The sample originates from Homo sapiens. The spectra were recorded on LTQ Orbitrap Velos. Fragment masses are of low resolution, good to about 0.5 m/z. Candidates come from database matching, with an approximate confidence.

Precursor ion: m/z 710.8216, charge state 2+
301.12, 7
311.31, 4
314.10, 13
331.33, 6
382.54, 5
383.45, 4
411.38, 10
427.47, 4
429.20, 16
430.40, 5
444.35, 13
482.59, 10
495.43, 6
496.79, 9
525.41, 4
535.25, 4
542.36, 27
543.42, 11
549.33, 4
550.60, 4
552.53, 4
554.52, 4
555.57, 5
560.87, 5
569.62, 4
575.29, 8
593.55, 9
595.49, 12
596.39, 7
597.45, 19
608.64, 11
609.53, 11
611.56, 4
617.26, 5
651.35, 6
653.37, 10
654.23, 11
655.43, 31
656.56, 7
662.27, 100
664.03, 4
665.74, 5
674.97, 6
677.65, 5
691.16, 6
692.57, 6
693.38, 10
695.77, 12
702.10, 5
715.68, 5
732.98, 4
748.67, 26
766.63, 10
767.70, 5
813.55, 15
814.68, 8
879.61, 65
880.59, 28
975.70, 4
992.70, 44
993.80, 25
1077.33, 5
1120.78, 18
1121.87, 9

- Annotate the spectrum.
  301.12 = y2, 429.20 = y3, 542.36 = y4, 655.43 = y5, 813.55 = y7, 653.37 = y11 2+, 495.43 = b4, 766.63 = b7, 879.61 = b8, 992.70 = b9, 1120.78 = b10, 331.33 = y3-H3PO4, 444.35 = y4-H3PO4, 525.41 = y4-NH3, 595.49 = b11-H3PO4 2+, 662.27 = p-H3PO4 2+, 702.10 = p-H2O 2+, 543.42 = y4 isotope, 656.56 = y5 isotope, 767.70 = b7 isotope, 814.68 = y7 isotope, 880.59 = b8 isotope, 993.80 = b9 isotope, 1121.87 = b10 isotope

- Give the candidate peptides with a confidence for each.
  DEHILSALLQS(+79.97)D
Confidence: 99%

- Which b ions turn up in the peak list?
  b4, b7, b8, b9 and b10.

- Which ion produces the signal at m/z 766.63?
  m/z 766.63 = b7; the first 7 residues (DEHILSA), charge 1+.